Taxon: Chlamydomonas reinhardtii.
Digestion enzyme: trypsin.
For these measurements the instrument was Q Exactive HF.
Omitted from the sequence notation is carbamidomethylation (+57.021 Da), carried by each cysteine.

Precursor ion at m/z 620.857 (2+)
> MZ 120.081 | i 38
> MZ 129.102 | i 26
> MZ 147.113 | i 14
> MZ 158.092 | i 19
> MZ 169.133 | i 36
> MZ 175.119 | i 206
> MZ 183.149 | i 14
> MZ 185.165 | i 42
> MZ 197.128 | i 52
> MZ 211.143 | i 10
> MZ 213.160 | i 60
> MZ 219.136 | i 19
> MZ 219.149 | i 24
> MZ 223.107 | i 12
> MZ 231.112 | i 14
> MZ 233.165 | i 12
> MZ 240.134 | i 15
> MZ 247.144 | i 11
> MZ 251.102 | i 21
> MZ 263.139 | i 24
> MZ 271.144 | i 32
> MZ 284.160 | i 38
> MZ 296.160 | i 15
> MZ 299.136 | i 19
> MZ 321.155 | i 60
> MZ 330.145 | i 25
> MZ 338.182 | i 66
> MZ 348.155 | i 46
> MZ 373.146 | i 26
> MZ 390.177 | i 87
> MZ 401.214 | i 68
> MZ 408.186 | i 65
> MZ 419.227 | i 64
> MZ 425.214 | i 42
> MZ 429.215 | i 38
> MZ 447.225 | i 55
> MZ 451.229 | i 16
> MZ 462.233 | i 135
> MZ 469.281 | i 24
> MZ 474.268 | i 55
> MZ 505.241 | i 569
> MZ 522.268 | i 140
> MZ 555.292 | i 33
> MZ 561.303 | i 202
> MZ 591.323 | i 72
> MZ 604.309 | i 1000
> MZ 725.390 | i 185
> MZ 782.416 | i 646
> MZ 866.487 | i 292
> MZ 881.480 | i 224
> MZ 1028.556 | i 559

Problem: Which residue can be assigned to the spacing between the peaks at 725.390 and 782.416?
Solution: A difference of 57.026 is observed; it matches glycine (G), residue mass 57.021.

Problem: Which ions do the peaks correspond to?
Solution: {"y1 +R": 175.119, "y3 +PE": 401.214, "y6 +PQV": 725.390, "y7 +G": 782.416, "y8 +V": 881.480, "y9 +F": 1028.556, "b2 +IV": 213.160, "y1-NH3": 158.092, "a2": 185.165, "imm F": 120.081}

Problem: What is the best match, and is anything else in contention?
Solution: IVFVGPQVPER, 0.99

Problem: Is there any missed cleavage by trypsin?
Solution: Missed cleavages: none.